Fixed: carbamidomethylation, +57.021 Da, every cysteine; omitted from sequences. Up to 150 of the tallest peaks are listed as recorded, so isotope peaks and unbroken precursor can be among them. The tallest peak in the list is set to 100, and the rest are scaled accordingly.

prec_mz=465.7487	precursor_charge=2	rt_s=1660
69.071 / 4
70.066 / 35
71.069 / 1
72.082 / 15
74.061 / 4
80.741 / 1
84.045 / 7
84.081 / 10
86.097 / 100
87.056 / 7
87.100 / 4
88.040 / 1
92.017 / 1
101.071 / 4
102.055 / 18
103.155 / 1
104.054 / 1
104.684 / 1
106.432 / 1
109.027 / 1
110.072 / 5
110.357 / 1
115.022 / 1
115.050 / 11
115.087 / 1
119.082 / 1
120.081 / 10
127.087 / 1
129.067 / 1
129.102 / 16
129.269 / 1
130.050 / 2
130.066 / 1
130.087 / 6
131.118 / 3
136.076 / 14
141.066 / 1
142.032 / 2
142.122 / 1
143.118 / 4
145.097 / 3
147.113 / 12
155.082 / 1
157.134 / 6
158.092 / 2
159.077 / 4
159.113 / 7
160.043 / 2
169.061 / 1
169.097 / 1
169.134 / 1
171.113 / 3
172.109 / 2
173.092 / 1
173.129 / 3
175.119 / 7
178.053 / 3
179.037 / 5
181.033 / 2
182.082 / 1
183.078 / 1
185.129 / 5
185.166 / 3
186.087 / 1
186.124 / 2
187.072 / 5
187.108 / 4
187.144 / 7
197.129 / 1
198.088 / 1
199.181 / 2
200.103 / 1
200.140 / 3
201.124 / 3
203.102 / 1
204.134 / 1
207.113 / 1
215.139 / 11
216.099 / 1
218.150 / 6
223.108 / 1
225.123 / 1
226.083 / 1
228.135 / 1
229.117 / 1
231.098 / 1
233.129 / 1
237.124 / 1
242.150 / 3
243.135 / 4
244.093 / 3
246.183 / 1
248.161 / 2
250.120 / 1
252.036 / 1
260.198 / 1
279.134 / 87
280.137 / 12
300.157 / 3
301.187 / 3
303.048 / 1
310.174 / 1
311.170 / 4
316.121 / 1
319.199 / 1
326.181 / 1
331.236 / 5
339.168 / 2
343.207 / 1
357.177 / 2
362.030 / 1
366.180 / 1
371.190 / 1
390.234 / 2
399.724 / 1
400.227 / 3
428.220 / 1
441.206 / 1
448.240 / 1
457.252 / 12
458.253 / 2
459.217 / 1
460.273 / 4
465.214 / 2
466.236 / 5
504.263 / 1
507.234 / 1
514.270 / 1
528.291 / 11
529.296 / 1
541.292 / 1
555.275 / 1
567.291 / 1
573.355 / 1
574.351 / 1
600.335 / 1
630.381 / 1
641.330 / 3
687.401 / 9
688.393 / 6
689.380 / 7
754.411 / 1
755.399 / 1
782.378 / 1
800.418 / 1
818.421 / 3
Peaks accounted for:
- 147.11: y1
- 218.15: y2
- 331.24: y3
- 460.27: y4
- 687.40: y6
- 244.09: b2
- 357.18: b3
- 129.10: y1-H2O
- 130.09: y1-NH3
- 200.14: y2-H2O
- 201.12: y2-NH3
- 226.08: b2-H2O
- 339.17: b3-H2O
- 102.06: a1
- 216.10: a2
- 84.05: immonium E-H2O
- 84.08: immonium K-NH3
- 86.10: immonium L/I
- 87.06: immonium N
- 87.10: immonium L/I iso1
Likeliest peptide: ENINEIAK
Probability correct: 0.98
Modifications: none; Mass error: +1.1 ppm; Explained intensity: 33%; Backbone bonds with an ion: 6 of 7; Residues the ladder does not order: E1-N2

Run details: Protein digestion was performed with trypsin. Acquired on Q Exactive HF.